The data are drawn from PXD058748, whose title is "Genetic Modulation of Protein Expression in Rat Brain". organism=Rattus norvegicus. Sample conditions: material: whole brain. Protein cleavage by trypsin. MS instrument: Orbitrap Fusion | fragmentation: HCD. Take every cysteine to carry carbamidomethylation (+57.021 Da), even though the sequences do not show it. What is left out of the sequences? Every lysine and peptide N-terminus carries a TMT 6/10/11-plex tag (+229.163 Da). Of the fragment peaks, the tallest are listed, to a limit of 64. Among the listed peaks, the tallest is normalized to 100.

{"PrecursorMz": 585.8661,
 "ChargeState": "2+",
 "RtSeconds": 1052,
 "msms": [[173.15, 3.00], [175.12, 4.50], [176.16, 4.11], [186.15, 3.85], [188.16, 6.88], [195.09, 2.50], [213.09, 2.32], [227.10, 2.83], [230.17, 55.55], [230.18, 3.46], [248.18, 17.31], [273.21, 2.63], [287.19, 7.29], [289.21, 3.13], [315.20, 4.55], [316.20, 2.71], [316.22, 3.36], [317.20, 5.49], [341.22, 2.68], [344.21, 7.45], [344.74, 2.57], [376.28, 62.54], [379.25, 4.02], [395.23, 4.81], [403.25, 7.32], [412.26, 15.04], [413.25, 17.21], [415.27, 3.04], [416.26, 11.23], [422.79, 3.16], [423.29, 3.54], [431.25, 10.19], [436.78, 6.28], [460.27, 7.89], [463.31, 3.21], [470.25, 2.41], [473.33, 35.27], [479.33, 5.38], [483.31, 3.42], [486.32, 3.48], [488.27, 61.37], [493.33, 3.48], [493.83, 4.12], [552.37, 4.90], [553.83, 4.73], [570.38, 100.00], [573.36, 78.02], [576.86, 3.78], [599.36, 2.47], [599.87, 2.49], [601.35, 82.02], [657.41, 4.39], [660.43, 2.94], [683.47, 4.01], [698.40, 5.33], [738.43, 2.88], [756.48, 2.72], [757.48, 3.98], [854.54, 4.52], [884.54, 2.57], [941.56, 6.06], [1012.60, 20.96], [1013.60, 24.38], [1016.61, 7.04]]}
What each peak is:
* 570.38 = y3
* 601.35 = b5
* 573.36 = a5
* 376.28 = y1
* 488.27 = b4
* 230.17 = cleaved tag
* 473.33 = y2
* 431.25 = b3
* 460.27 = a4
* 344.21 = b2
* 403.25 = a3
* 287.19 = b1
* 698.40 = b6
* 552.37 = y3-H2O
* 683.47 = y4
* 576.86 = precursor-H2O++
* 316.22 = a2
* 884.54 = y7
* 470.25 = b4-H2O
Likeliest peptide: GGSGLPPK [99%]
Formula: C47[13C]8H93N11[15N]2O14
Error: +0.2 ppm
Share of listed intensity explained: 68%
Bonds covered: 7 of 7
Protein match: RNA helicase (Ddx17, A6HSS3)